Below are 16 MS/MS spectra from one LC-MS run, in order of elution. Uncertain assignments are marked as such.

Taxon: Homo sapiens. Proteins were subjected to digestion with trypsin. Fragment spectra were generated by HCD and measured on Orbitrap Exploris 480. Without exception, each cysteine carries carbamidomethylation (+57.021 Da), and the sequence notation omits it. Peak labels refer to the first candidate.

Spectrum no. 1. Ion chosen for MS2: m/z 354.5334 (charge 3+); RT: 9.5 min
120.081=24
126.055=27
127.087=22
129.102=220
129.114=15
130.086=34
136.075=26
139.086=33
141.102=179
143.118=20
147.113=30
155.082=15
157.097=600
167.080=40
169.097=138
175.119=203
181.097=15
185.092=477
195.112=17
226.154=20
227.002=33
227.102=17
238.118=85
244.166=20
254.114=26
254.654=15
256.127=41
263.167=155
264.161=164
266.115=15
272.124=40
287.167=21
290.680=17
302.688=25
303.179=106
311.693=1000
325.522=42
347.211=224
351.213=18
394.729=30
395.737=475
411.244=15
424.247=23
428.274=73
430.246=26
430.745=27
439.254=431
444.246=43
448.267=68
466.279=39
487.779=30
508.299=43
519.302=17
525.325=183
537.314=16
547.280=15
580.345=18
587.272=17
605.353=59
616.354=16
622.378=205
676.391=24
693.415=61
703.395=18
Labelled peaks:
129.114: Imm-R
141.102: int PA-CO
157.097: a2+
167.080: b2-H2O+
169.097: int PA
175.119: y1+
185.092: b2+
195.112: int PP
238.118: int SPA-H2O
254.114: b3-H2O+
254.654: y4-NH3++
256.127: int SPA
263.167: y4++
264.161: y7+++
272.124: b3+
303.179: y5-NH3++
311.693: y5++
325.522: y9+++
347.211: y6++
351.213: int PPR
395.737: y7++
411.244: y3-NH3+
428.274: y3+
430.246: y8-H2O++
430.745: y8-NH3++
439.254: y8++
448.267: int PPPR
487.779: y9++
508.299: y4-NH3+
525.325: y4+
605.353: y5-NH3+
616.354: int PAPPPR
622.378: y5+
676.391: y6-NH3+
693.415: y6+
Interpretation: SPSPAPPPRR
ID confidence: near certain
Bond coverage: 8 of 9; Protein: Serine/arginine repetitive matrix protein 1 (SRRM1, Q8IYB3); Order not fixed by the main ion series: P8-R9

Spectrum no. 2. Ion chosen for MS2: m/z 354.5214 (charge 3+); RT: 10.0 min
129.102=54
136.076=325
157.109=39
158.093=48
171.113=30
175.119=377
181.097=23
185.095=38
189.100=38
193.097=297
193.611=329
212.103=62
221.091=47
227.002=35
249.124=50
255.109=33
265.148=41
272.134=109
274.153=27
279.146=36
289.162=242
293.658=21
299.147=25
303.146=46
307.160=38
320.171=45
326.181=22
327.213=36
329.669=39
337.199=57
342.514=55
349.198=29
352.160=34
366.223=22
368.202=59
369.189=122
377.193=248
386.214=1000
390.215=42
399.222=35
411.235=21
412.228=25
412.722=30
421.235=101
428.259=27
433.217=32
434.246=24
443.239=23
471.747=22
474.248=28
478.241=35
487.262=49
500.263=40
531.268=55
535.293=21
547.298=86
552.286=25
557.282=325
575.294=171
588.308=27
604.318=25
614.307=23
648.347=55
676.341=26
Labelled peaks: no assignments
Interpretation: not identified

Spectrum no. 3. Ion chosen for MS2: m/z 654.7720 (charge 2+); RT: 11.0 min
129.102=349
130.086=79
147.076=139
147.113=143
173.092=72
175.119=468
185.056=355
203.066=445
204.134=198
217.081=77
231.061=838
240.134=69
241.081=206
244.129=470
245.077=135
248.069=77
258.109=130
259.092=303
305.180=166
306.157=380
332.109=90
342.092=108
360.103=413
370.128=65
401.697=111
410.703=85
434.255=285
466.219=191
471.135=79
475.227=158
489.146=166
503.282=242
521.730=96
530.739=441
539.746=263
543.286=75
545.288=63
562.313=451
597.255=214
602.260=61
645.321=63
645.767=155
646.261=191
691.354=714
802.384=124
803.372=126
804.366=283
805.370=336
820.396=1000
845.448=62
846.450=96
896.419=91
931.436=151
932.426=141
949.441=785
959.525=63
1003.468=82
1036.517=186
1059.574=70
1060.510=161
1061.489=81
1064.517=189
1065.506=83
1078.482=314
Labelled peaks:
175.119: y1+
203.066: a2+
217.081: int DE-CO
231.061: b2+
241.081: int EE-H2O
245.077: int DE
258.109: int EQ
259.092: int EE
306.157: y2+
332.109: a3+
342.092: b3-H2O+
360.103: b3+
401.697: y6-H2O++
410.703: y6++
434.255: y3+
466.219: y7-H2O++
471.135: b4-H2O+
475.227: y7++
489.146: b4+
530.739: y8-H2O++
539.746: y8++
545.288: y4-NH3+
562.313: y4+
597.255: y9++
645.767: p-H2O++
646.261: p-NH3++
691.354: y5+
802.384: y6-H2O+
803.372: y6-NH3+
820.396: y6+
931.436: y7-H2O+
949.441: y7+
1078.482: y8+
Interpretation: DDEEEEQKMR
ID confidence: near certain
Bond coverage: 9 of 9; Protein: Beta-catenin-like protein 1 (CTNNBL1, Q8WYA6); Order not fixed by the main ion series: none
Probable second peptide in the scan: SCTLARDPTTGK/2 at m/z 653.82, with y1+ 147.113, y2+ 204.134, b2+ 248.069, y3+ 305.180, y5+ 503.282, b7+ 804.366, y8+ 845.448, y10+ 1059.574

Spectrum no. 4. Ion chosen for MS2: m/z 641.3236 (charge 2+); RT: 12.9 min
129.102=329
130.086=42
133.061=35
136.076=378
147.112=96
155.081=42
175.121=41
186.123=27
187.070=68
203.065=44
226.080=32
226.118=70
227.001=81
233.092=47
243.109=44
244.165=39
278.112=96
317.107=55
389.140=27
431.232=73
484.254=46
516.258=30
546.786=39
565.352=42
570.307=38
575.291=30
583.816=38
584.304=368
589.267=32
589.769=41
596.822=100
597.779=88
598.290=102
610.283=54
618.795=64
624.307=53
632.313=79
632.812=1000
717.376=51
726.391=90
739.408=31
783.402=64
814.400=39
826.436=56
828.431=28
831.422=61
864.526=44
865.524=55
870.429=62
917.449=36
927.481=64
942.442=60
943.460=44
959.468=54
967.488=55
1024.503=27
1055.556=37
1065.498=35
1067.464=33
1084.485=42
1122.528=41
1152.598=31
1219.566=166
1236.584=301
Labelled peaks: no assignments
Interpretation: no reliable match

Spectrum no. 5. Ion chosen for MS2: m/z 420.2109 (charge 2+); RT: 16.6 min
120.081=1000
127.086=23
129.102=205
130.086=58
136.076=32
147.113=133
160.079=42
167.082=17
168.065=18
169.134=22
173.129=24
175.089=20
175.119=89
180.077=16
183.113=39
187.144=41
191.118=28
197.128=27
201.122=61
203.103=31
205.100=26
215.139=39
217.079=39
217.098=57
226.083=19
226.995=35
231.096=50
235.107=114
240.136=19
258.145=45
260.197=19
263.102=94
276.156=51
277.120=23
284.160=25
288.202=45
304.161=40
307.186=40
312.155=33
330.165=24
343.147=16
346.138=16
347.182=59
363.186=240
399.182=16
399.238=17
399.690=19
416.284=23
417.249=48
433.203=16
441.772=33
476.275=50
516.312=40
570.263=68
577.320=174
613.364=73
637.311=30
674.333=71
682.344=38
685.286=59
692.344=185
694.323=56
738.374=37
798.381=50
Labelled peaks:
120.081: Imm-F
129.102: y1-H2O+
130.086: y1-NH3+
147.113: y1+
173.129: int IS-CO
183.113: int IS-H2O
187.144: int TI-CO
197.128: int TI-H2O
201.122: int IS
215.139: int TI
235.107: a2+
258.145: y2-H2O+
263.102: b2+
276.156: y2+
312.155: int DTI-H2O
330.165: int DTI
346.138: b3-H2O+
363.186: y3+
476.275: y4+
577.320: y5+
674.333: y6-H2O+
692.344: y6+
Interpretation: FDTISEK
ID confidence: very likely
Bond coverage: 6 of 6; Order not fixed by the main ion series: none

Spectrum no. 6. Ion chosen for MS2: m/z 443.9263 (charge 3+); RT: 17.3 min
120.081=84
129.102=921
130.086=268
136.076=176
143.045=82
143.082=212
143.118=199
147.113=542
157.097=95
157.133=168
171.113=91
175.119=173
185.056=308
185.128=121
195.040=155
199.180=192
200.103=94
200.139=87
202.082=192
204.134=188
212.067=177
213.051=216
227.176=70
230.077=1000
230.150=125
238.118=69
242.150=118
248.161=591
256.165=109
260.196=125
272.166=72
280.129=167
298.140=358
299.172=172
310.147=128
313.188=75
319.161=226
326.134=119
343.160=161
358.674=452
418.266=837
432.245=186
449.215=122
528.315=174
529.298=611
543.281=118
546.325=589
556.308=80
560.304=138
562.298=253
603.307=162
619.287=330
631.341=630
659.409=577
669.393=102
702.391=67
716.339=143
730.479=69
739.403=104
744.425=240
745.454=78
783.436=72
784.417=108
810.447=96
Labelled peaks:
129.102: y1-H2O+
130.086: y1-NH3+
147.113: y1+
199.180: a2+
227.176: b2+
260.196: y2+
739.403: y6+
810.447: y7+
Interpretation: ILVGHALHNDLK
ID confidence: very likely
Bond coverage: 5 of 11; Protein: RNA exonuclease 4 (REXO4, Q9GZR2); Order not fixed by the main ion series: V3-H5, L7-D10

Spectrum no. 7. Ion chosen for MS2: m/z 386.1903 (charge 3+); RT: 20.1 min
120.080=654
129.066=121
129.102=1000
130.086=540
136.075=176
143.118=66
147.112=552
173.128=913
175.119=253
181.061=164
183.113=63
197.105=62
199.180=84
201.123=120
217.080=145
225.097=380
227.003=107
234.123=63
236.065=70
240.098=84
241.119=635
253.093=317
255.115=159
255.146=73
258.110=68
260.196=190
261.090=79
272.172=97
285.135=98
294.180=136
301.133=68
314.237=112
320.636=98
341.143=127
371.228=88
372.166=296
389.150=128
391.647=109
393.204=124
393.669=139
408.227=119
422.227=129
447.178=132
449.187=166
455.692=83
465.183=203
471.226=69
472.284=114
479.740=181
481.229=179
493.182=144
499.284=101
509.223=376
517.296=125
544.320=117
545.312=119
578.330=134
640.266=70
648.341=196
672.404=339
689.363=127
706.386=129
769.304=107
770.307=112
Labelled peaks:
129.102: y1-H2O+
130.086: y1-NH3+
136.075: Imm-Y
147.112: y1+
260.196: y2+
371.228: y3-NH3+
499.284: y4-H2O+
517.296: y4+
640.266: b5+
769.304: b6+
Interpretation: LYSEM(+15.99)EQLK
ID confidence: near certain
Bond coverage: 4 of 8; Protein: SHC SH2 domain-binding protein 1 (SHCBP1, Q8NEM2); Order not fixed by the main ion series: L1-M5

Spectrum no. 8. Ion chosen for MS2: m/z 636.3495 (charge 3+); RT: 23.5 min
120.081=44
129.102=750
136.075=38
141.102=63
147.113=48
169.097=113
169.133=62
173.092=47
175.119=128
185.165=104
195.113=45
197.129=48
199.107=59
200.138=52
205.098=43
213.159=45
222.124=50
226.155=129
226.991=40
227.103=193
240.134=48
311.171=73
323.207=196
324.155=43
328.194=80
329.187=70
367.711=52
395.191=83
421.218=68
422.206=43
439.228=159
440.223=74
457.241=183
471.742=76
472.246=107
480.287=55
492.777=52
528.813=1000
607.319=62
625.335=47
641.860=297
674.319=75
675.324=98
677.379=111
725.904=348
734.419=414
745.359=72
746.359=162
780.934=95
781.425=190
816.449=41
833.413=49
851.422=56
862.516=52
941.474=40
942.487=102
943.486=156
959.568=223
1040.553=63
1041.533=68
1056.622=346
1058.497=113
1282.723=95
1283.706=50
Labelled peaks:
136.075: Imm-Y
141.102: int PA-CO
169.097: int PA
173.092: a2+
175.119: y1+
185.165: int LV-CO
195.113: int PP
199.107: int PE-CO
200.138: int AK
213.159: int LV
226.155: int PK
227.103: int PE
311.171: b3-H2O+
323.207: int PPK
324.155: int PEP
367.711: y6++
395.191: int PAPE
439.228: b4-H2O+
457.241: b4+
480.287: y8++
528.813: y9++
607.319: b6-H2O+
625.335: b6+
641.860: y11++
677.379: y12++
725.904: y13++
734.419: y6+
780.934: y14-H2O++
781.425: y14-NH3++
833.413: b8-H2O+
851.422: b8+
862.516: y7+
959.568: y8+
1056.622: y9+
1282.723: y11+
Interpretation: EAKQPAPEPPKPYSLVR
ID confidence: near certain
Bond coverage: 8 of 16; Protein: Serine/arginine repetitive matrix protein 2 (SRRM2, Q9UQ35); Order not fixed by the main ion series: E1-Q4, P7-E8, P12-V16

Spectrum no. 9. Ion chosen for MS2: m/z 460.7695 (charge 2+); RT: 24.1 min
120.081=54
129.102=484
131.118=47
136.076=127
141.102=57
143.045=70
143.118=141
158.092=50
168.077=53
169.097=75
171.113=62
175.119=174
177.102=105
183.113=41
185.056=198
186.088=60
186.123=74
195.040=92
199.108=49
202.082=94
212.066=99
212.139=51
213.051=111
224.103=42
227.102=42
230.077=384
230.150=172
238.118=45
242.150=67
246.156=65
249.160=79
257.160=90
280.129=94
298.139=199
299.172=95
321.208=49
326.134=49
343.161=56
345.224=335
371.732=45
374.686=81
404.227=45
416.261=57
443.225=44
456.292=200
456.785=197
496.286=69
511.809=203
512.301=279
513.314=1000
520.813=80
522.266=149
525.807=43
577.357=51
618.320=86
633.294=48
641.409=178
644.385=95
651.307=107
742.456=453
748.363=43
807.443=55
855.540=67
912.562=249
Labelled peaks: no assignments
Interpretation: none found

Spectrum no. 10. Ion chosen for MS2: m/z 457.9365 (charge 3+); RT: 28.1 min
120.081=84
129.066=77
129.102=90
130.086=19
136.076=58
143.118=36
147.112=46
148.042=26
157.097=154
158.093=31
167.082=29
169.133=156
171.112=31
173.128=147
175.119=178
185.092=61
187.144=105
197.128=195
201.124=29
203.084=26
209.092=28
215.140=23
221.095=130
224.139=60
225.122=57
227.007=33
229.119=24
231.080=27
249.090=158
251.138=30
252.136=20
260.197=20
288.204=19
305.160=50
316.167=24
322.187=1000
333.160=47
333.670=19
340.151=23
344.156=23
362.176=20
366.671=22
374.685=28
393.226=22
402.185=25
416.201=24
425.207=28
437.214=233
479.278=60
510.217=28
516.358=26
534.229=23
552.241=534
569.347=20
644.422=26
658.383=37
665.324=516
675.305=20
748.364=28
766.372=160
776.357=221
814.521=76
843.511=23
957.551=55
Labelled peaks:
158.093: y1-NH3+
173.128: a2+
175.119: y1+
201.124: b2+
288.204: y2+
479.278: y8++
658.383: y5+
843.511: y7+
957.551: y8+
Interpretation: SLTINGKEQLLR
ID confidence: very likely
Bond coverage: 6 of 11; Protein: Isoform B of DnaJ homolog subfamily B member 6 (DNAJB6, O75190-2); Order not fixed by the main ion series: S1-L2, T3-I4, G6-K7, E8-L10

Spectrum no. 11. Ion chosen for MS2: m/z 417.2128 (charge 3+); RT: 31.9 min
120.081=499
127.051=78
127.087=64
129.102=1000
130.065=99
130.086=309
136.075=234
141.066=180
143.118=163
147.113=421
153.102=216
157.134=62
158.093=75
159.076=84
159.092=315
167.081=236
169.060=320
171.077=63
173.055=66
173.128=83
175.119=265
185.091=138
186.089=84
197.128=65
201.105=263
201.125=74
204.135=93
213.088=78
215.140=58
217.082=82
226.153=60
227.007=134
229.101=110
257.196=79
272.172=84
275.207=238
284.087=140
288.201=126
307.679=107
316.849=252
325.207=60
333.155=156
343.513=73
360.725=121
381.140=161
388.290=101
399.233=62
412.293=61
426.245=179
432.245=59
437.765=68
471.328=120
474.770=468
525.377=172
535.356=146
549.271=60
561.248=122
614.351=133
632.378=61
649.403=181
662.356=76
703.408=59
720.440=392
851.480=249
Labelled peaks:
120.081: Imm-F
129.102: y1-H2O+
130.086: y1-NH3+
147.113: y1+
158.093: int AN-CO
159.076: a2+
169.060: b2-H2O+
173.055: int GD
185.091: int DP-CO
186.089: int AN
201.105: int PM-CO
213.088: int DP
229.101: int PM
257.196: y2-H2O+
275.207: y2+
284.087: b3-H2O+
316.849: y8+++
325.207: y5++
333.155: int ANF
360.725: y6++
381.140: b4-H2O+
388.290: y3+
426.245: y7++
474.770: y8++
535.356: y4+
561.248: int PMANF
632.378: y5-NH3+
649.403: y5+
703.408: y6-NH3+
720.440: y6+
851.480: y7+
Interpretation: EGDPMANFIKK
ID confidence: near certain
Bond coverage: 8 of 10; Protein: BUD13 homolog (BUD13, Q9BRD0); Order not fixed by the main ion series: E1-D3

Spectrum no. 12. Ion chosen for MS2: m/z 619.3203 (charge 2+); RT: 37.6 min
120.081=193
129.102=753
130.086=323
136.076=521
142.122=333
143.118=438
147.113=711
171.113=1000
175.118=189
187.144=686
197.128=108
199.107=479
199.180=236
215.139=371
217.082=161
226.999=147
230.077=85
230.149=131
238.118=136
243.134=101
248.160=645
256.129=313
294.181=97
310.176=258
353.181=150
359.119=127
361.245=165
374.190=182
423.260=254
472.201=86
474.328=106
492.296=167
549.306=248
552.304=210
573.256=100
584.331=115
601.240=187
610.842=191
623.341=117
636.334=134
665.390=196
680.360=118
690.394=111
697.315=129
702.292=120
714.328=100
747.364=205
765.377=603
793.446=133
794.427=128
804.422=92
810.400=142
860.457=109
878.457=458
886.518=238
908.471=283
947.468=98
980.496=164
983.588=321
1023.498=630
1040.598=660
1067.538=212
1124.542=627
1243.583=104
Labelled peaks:
129.102: y1-H2O+
130.086: y1-NH3+
136.076: Imm-Y
147.113: y1+
187.144: a2+
197.128: b2-H2O+
215.139: b2+
310.176: y2+
359.119: int DNE
423.260: y3+
472.201: int DNEL
552.304: y4+
573.256: b5+
665.390: y5+
794.427: y6+
908.471: y7+
1023.498: y8+
1124.542: y9+
Interpretation: ITDNELELYK
ID confidence: near certain
Bond coverage: 9 of 9; Protein: Solute carrier family 12 member 2 (SLC12A2, P55011); Order not fixed by the main ion series: none

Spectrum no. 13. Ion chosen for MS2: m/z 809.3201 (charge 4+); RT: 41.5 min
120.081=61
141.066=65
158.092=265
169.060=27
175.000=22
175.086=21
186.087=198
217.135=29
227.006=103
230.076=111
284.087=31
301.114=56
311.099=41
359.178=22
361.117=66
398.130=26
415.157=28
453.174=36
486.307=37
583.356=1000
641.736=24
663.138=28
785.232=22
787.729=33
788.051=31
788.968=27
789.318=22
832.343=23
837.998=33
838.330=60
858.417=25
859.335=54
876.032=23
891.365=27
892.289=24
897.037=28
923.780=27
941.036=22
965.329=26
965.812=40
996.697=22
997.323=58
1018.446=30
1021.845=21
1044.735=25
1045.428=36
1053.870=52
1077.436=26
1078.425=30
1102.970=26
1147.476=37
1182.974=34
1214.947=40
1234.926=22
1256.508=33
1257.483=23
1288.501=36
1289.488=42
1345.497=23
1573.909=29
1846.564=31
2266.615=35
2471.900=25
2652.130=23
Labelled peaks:
120.081: Imm-F
158.092: a2+
169.060: b2-NH3+
186.087: b2+
230.076: int DN
284.087: b3-NH3+
301.114: b3+
359.178: int NML
361.117: int DNM
398.130: b4-NH3+
415.157: b4+
486.307: y4+
583.356: y5+
789.318: b7-NH3+
858.417: y7+
859.335: y20+++
897.037: y21+++
1018.446: y8+
1077.436: y17++
1147.476: y9+
1256.508: y20-CH4SO++
1288.501: y20++
Interpretation: NADNMLFCDSCDRGFHM(+15.99)ECCDPPLTR
ID confidence: very likely
Bond coverage: 11 of 25; Protein: Histone acetyltransferase KAT6A (KAT6A, Q92794); Order not fixed by the main ion series: N1-A2, F7-D9, S10-M17, C20-D21, P23-R26

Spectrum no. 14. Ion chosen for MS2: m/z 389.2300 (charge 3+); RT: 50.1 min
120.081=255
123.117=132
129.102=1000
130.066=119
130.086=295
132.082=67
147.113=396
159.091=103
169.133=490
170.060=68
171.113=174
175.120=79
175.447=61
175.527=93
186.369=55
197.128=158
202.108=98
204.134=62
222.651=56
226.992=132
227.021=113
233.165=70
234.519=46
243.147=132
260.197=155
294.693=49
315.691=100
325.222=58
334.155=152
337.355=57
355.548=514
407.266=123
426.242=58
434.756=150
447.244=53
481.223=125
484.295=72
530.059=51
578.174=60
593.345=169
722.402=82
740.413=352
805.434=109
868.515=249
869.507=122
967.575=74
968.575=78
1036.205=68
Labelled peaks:
120.081: Imm-F
129.102: y1-H2O+
130.086: y1-NH3+
147.113: y1+
159.091: Imm-W
171.113: a2+
204.134: y3++
260.197: y2+
325.222: int PVK
355.548: y8+++
407.266: y3+
426.242: y6-NH3++
434.756: y6++
481.223: int FWF
484.295: y7++
593.345: y4+
740.413: y5+
805.434: int PVKFWF
868.515: y6+
967.575: y7+
968.575: y7+ isotope
Interpretation: TPVKFWFLK
ID confidence: near certain
Bond coverage: 8 of 8; Protein: UDP-glucose:glycoprotein glucosyltransferase 1 (UGGT1, Q9NYU2); Order not fixed by the main ion series: none

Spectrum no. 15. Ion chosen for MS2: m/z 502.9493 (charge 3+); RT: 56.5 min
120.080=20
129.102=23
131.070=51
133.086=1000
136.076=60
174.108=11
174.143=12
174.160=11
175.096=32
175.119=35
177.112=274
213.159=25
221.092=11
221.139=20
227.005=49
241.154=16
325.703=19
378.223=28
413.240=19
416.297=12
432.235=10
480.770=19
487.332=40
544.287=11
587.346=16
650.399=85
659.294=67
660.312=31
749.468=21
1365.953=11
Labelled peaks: no assignments
Interpretation: unassigned

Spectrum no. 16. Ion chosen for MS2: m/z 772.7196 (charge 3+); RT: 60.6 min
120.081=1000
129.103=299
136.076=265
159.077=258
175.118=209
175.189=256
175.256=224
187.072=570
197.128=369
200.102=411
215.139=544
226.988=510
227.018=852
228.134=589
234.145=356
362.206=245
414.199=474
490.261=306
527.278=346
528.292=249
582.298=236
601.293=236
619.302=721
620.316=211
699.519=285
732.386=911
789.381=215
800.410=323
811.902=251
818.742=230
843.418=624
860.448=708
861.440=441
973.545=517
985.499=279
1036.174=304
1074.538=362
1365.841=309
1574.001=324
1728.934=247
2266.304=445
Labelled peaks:
129.103: y1-H2O+
159.077: a2+
187.072: b2+
234.145: y2+
362.206: y3+
414.199: b4+
490.261: y4+
527.278: b5+
601.293: y5-H2O+
619.302: y5+
732.386: y6+
843.418: y7-NH3+
860.448: y7+
973.545: y8+
Interpretation: DALNLAQMQEQTLQLEQQSK
ID confidence: near certain
Bond coverage: 10 of 19; Order not fixed by the main ion series: D1-A2, L3-N4, A6-T12, S19-K20